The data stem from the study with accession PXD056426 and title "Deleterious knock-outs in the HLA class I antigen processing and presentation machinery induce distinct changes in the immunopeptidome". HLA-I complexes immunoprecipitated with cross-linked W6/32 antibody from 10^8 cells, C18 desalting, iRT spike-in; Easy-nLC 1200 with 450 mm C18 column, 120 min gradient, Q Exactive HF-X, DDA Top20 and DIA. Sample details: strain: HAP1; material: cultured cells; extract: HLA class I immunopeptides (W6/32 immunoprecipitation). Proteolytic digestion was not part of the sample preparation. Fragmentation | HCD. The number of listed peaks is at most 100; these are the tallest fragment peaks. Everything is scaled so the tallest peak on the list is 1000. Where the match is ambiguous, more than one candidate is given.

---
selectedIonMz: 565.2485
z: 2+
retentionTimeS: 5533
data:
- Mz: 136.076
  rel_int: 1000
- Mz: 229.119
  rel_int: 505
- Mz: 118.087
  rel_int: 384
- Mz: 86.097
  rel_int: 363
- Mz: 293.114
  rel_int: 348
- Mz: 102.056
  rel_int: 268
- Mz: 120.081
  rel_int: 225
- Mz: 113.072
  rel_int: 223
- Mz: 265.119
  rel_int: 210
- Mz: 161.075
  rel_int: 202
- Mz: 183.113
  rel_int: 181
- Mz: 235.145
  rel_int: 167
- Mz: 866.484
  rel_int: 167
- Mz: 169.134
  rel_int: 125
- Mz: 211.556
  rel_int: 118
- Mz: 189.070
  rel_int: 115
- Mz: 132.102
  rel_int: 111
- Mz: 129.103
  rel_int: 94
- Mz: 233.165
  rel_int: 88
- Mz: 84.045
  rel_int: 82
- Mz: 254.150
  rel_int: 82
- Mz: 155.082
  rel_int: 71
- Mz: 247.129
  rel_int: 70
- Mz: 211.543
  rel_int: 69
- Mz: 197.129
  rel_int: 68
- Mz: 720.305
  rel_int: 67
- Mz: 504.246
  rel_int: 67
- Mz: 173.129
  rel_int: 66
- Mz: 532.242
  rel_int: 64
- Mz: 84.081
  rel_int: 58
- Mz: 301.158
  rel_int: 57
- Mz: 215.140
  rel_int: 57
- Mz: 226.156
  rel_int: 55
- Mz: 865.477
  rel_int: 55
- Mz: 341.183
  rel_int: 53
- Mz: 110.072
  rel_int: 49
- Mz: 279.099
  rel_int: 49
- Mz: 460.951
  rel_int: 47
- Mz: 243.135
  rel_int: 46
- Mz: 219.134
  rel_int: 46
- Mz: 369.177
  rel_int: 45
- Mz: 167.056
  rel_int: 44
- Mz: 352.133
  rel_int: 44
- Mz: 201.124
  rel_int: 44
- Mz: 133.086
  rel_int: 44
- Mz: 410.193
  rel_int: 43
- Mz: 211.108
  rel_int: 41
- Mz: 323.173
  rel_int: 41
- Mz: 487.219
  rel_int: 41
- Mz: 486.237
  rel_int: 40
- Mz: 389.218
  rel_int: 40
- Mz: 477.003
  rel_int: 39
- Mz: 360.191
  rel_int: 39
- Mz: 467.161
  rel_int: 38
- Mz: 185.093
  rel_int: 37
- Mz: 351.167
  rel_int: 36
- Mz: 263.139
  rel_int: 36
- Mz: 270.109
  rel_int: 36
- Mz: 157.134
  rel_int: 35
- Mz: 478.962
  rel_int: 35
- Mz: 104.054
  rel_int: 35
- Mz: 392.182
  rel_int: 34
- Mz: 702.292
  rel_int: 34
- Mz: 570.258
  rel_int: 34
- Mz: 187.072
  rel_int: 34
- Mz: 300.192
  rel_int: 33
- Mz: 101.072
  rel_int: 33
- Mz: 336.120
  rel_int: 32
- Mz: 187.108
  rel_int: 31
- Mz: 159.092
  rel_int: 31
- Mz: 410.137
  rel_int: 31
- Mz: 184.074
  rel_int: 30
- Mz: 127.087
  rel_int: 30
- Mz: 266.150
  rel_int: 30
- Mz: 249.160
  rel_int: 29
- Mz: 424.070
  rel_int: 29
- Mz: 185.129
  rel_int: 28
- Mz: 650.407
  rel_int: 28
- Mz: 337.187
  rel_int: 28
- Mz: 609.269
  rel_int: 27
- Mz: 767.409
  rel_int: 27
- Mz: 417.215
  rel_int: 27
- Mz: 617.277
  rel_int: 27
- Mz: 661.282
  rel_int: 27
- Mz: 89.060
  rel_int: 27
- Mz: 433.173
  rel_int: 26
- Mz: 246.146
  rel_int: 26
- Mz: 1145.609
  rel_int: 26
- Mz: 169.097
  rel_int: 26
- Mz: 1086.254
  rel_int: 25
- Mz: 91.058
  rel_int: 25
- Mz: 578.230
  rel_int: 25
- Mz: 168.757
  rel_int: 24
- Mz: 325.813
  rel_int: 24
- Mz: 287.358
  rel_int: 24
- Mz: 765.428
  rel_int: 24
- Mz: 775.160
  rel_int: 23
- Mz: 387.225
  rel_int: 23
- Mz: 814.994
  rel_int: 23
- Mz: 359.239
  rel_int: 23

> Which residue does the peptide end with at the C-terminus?
V = valine.

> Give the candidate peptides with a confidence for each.
- GMYDGPVYEV, 0.99

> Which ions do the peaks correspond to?
136.076: immonium Y; 229.119: y2-H2O; 118.087: y1; 102.056: immonium E; 161.075: a2; 189.070: b2; 84.045: immonium E-H2O; 254.150: GPV internal; 247.129: y2; 720.305: b7; 369.177: DGPV internal; 352.133: b3; 410.193: y3; 360.191: PVY internal; 467.161: b4; 270.109: DGP internal; 104.054: immonium M; 392.182: y3-H2O; 702.292: b7-H2O; 336.120: YDG internal; 410.137: MYD internal; 417.215: GPVY internal; 433.173: YDGP internal

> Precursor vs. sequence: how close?
The m/z should be 565.2472 in theory, so the error is +2.4 ppm.

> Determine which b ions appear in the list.
b2, b3, b4 and b7.

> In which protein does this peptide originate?
Dihydropyrimidinase-related protein 1 (CRMP1, Q14194), residues 497 to 506.